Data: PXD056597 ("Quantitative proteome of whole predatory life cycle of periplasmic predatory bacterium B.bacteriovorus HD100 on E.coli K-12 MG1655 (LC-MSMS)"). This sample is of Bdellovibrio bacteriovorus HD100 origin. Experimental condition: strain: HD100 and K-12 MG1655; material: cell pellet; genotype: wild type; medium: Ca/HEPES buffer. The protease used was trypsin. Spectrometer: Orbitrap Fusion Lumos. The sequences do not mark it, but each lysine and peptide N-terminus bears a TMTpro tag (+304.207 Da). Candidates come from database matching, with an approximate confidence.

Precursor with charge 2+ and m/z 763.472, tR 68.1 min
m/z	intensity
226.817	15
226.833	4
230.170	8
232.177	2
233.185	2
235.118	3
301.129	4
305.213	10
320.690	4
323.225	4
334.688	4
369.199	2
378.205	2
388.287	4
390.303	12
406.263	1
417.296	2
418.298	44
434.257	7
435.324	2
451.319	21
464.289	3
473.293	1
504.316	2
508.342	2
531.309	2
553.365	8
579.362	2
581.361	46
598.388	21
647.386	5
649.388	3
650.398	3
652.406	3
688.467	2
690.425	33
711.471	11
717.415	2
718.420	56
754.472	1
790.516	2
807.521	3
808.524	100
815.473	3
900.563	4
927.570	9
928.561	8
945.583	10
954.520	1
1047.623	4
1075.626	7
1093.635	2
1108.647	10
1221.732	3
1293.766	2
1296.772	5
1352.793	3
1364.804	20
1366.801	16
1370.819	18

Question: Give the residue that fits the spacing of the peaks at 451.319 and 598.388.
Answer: The gap comes to 147.069. The residue that fits is phenylalanine (F), residue mass 147.068.

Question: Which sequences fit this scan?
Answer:
1) LYHPLFK, high

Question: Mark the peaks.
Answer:
235.118 HP internal
301.129 YH internal
305.213 cleaved tag
390.303 a1
418.298 b1
451.319 y1
473.293 y5^2
553.365 a2
581.361 b2
598.388 y2
690.425 a3
711.471 y3
718.420 b3
754.472 parent-H2O^2
790.516 y4-H2O
808.524 y4
815.473 b4
900.563 a5
928.561 b5
945.583 y5
1047.623 a6
1075.626 b6
1108.647 y6

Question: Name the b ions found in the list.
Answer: b1, b2, b3, b4, b5 and b6.